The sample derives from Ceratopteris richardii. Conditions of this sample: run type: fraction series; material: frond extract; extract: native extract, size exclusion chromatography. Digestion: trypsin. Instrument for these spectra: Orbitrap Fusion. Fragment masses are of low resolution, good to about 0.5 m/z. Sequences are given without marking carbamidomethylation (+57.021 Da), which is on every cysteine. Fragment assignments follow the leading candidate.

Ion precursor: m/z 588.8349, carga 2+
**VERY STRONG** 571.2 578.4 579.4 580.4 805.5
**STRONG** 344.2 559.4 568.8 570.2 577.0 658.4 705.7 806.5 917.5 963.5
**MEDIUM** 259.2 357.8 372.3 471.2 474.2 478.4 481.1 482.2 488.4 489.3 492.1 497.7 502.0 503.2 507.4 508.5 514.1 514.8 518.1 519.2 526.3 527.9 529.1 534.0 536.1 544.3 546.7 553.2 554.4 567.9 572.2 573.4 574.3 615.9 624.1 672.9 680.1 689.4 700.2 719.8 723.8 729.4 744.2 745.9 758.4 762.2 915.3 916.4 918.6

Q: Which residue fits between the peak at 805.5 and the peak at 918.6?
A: The residue mass of leucine or isoleucine (L/I) is 113.1, which matches the gap of 113.1.

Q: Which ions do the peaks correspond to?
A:
y7	805.5
p-H2O^2	579.4
y7 iso1	806.5
y5	559.4
y6	658.4
a4	344.2
b9	917.5
b4	372.3
y4	488.4
b5	519.2
y8	918.6
b7	689.4
b3	259.2

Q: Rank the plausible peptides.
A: SGNIFVAEVLK (0.99)

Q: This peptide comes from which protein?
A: PDZ domain-containing protein (KP509_24G075800, A0A8T2RZ22), residues 112 to 122.

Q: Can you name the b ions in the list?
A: b3, b4, b5, b7 and b9.